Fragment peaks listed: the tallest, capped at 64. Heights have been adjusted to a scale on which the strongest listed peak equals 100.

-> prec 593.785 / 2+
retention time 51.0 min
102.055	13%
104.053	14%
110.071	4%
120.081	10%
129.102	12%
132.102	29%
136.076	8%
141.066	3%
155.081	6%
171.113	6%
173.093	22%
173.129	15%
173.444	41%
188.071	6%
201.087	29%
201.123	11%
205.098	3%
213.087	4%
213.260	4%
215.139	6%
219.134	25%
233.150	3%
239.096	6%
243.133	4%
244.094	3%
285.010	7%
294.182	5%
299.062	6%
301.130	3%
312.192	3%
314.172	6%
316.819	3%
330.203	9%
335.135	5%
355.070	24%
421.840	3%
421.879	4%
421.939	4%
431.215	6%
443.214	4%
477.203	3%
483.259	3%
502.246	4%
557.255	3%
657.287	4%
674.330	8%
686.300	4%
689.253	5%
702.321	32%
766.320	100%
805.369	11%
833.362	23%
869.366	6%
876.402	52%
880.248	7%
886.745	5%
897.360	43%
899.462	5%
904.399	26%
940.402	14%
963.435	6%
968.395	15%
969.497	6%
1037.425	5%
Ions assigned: y1 +L at 132.102 | y2 +T at 233.150 | y3 +P at 330.203 | b2 +AE at 201.087 | b3 +I at 314.172 | b4 +E at 443.214 | b5 +N at 557.255 | b6 +E at 686.300 | y2-H2O at 215.139 | y3-H2O at 312.192 | y5-H2O at 483.259 | a2 at 173.093 | imm. E at 102.055
Matches:
- AEIENENGPTL, 99%
Modifications: none | Monoisotopic mass: 1185.5513 Da | Protein: Ligand of Numb protein X 2 (LNX2, Q8N448) | Position in protein: 157-167 | Neutral mass: 1185.555 Da | Order not shown by the fragments: A1-E2, N7-G8

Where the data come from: organism=Homo sapiens. There was no protease digestion in this experiment. Instrument | Orbitrap Fusion.